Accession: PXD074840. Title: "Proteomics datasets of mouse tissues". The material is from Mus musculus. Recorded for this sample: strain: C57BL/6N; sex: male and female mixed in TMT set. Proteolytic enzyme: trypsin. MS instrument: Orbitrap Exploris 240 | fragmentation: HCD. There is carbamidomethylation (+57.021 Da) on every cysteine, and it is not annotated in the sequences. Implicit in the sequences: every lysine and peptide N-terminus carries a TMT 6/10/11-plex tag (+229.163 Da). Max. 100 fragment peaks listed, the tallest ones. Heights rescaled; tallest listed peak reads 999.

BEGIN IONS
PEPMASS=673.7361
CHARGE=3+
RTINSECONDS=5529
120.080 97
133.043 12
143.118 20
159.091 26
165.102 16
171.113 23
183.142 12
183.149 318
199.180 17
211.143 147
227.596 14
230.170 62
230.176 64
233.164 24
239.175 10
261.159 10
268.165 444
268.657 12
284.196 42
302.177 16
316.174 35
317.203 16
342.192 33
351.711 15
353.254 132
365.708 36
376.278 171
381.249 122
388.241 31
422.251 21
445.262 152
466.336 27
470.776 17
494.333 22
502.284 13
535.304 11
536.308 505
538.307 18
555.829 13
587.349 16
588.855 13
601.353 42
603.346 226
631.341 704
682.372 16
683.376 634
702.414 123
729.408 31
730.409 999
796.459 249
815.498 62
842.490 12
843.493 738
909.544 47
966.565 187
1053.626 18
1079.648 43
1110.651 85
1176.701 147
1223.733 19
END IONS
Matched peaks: b5 (730.409), b6 (843.493), b4 (631.341), y3 (683.376), y2 (536.308), internal PIG (268.165), internal IP-CO (183.149), y4 (796.459), a4 (603.346), y6 (966.565), y1 (376.278), b3 (445.262), y8 (1176.701), internal IP (211.143), a5 (702.414), internal IPIG (381.249), F immonium (120.080), b9 (1110.651), tag ion (230.170), a6 (815.498), y5 (909.544), y7 (1079.648), internal IGL (284.196), y3++ (342.192), b2 (388.241), W immonium (159.091), internal LF-CO (233.164), internal IG (171.113), internal PIGLL (494.333), internal IG-CO (143.118), b10 (1223.733), b8 (1053.626), b1 (317.203), y8++ (588.855), C(cam) immonium (133.043), y2++ (268.657), internal LF (261.159)
Possible peptides:
- SAGWVIPIGLLFCK, probability 0.99
Elemental formula: C91[13C]8H157N19[15N]2O21S
Precursor error: +3.6 ppm
Matched intensity: 92%
Bonds covered: 13 of 13
Observed mass: 2018.186 Da